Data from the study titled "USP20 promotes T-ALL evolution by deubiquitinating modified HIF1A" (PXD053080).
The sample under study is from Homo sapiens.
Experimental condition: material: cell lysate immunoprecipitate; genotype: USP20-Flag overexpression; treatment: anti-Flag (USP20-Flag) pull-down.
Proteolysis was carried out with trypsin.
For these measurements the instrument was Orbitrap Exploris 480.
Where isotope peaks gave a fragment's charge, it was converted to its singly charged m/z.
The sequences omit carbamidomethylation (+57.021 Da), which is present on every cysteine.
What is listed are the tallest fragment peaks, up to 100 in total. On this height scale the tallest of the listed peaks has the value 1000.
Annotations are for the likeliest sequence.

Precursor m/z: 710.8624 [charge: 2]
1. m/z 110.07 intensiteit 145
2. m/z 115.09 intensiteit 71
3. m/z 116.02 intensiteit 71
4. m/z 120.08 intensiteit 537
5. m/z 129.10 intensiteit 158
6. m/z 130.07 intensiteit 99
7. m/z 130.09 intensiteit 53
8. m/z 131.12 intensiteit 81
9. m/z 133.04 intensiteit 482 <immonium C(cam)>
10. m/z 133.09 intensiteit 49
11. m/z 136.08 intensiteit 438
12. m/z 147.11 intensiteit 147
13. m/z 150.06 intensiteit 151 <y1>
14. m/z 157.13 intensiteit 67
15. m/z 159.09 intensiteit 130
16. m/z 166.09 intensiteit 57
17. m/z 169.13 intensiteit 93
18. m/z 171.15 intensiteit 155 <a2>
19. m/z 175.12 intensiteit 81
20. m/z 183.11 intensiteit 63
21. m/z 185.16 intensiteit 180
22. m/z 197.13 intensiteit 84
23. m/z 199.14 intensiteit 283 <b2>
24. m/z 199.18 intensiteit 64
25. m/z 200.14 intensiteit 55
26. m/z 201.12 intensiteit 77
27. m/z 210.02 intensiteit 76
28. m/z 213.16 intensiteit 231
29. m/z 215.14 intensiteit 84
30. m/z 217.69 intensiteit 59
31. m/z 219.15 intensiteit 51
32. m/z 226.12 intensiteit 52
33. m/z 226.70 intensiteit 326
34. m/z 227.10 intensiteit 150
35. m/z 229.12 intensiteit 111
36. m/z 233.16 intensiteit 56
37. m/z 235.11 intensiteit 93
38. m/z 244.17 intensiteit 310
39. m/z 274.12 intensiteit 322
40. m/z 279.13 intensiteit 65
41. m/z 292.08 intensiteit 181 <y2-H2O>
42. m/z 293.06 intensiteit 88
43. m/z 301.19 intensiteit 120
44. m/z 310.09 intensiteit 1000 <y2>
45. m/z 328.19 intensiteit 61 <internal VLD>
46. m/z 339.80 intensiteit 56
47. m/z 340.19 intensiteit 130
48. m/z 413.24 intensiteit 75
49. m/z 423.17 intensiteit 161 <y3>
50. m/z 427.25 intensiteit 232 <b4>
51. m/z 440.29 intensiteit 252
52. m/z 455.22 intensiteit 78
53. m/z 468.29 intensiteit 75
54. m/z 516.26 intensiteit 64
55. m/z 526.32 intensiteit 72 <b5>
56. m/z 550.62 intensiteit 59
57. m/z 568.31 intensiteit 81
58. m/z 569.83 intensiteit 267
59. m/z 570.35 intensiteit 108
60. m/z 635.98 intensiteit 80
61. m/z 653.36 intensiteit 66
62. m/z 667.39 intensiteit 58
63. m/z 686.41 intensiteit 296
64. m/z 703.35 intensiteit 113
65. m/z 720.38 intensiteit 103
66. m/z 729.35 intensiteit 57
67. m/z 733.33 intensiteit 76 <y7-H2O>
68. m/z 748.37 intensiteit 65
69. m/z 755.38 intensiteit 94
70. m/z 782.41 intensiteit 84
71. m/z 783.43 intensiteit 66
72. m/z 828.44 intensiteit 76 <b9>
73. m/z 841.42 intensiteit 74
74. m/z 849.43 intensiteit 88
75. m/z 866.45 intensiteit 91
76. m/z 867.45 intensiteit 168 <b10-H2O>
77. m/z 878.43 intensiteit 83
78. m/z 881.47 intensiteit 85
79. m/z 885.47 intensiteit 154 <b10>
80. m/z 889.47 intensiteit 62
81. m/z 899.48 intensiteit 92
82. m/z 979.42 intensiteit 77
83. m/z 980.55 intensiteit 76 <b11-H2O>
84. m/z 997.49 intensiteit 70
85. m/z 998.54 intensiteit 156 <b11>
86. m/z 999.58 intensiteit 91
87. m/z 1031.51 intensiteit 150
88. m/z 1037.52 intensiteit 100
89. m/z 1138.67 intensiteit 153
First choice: VVLDVGSGTGILCM
Match probability: 99%
Elemental formula: C60H105N15O20S2
Calculated mass: 1419.7102 Da
Mass error: +0.1 ppm
Intensity explained: 29%
Protein: Protein arginine N-methyltransferase 1 (PRMT1, Q99873)
Position in protein: 91-104
Organism: Homo sapiens
Observed mass: 1419.710 Da
Cleavage: one end was not made by the enzyme
Residues the ladder does not order: L3-D4, G6-T9